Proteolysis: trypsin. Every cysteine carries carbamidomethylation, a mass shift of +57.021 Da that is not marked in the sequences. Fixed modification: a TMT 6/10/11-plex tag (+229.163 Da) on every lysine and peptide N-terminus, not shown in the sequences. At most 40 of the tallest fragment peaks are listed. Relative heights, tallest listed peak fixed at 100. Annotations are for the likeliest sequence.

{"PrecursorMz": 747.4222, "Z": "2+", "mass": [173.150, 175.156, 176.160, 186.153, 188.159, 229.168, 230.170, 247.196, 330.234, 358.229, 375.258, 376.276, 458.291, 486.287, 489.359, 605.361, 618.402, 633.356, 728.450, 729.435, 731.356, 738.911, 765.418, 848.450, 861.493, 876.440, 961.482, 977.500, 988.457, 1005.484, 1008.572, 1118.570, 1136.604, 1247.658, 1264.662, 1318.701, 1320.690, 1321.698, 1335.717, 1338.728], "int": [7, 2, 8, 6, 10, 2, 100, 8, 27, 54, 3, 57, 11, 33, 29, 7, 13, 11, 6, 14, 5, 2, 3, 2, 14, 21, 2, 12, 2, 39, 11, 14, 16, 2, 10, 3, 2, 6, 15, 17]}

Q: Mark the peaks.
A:
376.276  y1
489.359  y2
618.402  y3
861.493  y5
358.229  b1
486.287  b2
633.356  b3
876.440  b5
1005.484  b6
1118.570  b7
728.450  y4-H2O
729.435  y4-NH3
731.356  b4-NH3
988.457  b6-NH3
330.234  a1
458.291  a2
605.361  a3
848.450  a5
738.911  precursor-NH3^2+
230.170  whole tag

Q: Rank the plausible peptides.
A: QQFDQEIK (99%)

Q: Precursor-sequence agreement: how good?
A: Calculation gives m/z 747.4218, hence an error of +0.5 ppm.

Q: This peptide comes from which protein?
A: Interleukin-1 receptor-associated kinase 4 (IRAK4, Q9NWZ3), residues 228 to 235.

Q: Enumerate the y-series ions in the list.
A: y1, y2, y3 and y5.